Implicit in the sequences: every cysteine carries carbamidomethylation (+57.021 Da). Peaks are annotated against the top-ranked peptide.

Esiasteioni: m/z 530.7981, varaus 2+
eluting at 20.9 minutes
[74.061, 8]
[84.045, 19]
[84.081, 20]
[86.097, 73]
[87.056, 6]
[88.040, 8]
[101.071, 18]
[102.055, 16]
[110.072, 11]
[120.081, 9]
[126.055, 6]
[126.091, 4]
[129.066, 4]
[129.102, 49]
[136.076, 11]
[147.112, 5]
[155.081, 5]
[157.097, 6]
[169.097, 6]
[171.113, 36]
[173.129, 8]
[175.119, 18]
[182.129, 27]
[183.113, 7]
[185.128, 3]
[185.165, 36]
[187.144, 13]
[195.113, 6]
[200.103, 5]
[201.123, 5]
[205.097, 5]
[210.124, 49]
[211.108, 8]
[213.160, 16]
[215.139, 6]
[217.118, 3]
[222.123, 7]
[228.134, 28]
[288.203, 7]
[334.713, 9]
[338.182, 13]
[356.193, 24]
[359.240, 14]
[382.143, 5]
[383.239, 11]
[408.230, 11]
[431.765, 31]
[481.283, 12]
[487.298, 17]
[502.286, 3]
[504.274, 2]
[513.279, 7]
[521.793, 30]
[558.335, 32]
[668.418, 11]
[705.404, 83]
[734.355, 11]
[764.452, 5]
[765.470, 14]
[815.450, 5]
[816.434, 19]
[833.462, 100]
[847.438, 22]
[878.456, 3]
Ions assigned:
mz,ion
175.12,y1
288.20,y2
359.24,y3
487.30,y4
558.34,y5
705.40,y6
833.46,y7
481.28,y8^2+
228.13,b2
356.19,b3
816.43,y7-NH3
210.12,b2-H2O
211.11,b2-NH3
338.18,b3-H2O
521.79,precursor-H2O^2+
185.13,internal AL
200.10,internal AQ
84.05,imm Q-NH3
84.08,imm K-NH3
86.10,imm L/I
101.07,imm Q
120.08,imm F
Peptide candidates:
- [Acetyl]-GKQFAQALR: firm
PTMs: acetylation on the N-terminus | Molecular formula: C47H77N15O13 | Calculated mass: 1059.5825 Da | Precursor mass error: -0.8 ppm | Source protein: 6-phosphofructo-2-kinase/fructose-2,6-bisphosphatase 2 (PFKFB2, O60825) | Residues: 278-286 | Species: Homo sapiens | Measured neutral mass: 1059.582 Da | Stretches of unproven order: none

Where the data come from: The sample was obtained from Homo sapiens. The digestion used trypsin. Peptides were fragmented with HCD.